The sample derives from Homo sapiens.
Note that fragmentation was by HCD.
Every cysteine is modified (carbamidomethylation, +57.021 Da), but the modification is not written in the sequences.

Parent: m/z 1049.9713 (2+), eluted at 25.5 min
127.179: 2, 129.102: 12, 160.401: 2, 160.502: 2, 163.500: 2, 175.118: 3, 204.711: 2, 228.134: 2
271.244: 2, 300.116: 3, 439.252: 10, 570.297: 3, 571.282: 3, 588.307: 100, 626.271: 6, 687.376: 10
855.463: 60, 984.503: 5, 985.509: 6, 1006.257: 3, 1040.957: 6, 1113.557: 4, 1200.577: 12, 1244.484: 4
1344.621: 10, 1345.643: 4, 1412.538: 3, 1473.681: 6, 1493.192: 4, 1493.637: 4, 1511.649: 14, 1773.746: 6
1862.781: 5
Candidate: (-17.03)-QSKPSDEGSSEEPAVPSGTAR
How sure: fairly high
Modified residues: cyclisation to pyroglutamate on the N-terminus; Elemental formula: C85H135N25O37; Theoretical neutral mass: 2097.9451 Da; Cleavages seen: 9 of 20; Precursor neutral mass: 2097.928 Da; Residues whose order the peaks leave open: Q1-D6, G8-S9, P13-A14, P16-A20
Fragment matches: y1 = 175.118, int(PSD) = 300.116, y6-H2O = 570.297, y6-NH3 = 571.282, y6 = 588.307, b6 = 626.271, y7 = 687.376, y9 = 855.463, y10 = 984.503, precursor-H2O++ = 1040.957, y11 = 1113.557, y12 = 1200.577, b12 = 1244.484, y14 = 1344.621, y15 = 1473.681, b15-H2O = 1493.637, b15 = 1511.649